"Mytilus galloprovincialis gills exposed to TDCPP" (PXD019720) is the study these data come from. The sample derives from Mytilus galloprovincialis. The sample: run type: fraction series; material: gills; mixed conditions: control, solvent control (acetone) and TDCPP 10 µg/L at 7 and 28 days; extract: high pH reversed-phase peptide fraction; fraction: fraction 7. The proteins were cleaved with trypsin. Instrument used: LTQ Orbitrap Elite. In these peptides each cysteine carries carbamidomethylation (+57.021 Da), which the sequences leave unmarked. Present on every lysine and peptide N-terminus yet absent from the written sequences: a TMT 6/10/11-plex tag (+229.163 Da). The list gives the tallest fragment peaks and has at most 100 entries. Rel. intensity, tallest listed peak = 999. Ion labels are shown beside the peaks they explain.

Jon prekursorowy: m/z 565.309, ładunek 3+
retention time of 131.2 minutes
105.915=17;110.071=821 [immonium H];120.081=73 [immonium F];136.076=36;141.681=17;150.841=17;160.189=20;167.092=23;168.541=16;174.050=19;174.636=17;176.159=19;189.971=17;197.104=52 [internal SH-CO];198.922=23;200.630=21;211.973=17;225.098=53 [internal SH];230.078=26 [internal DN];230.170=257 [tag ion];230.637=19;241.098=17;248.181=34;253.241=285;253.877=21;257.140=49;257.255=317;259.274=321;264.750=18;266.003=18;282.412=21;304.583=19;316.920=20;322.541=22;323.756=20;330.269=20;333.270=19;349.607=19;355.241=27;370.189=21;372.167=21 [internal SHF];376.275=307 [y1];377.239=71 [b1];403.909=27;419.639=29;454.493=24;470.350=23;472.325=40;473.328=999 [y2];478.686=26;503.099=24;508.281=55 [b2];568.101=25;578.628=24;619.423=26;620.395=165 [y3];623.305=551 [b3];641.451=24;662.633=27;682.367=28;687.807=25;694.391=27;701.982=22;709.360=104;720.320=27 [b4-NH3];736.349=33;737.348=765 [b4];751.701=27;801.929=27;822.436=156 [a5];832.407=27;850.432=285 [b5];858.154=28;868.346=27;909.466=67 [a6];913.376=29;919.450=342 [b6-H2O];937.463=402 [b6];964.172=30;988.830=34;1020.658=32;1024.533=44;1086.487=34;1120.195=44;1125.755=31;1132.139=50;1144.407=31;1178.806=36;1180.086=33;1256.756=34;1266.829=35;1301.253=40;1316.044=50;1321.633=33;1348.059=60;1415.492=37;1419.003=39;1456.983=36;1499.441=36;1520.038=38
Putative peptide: FMDNISHFPK
Match confidence: 0.99
Could also be: none
Modifications: only the fixed ones | Formula: C73[13C]8H122N16[15N]2O19S | Calculated monoisotopic mass: 1692.9063 Da | Share of listed intensity explained: 64% | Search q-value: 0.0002 | From protein: Cilia- and flagella-associated protein 97 (MGAL_10B037556, A0A8B6G465) | Protein positions: 144-153 | Taxon: Mytilus galloprovincialis | Order not shown by the fragments: none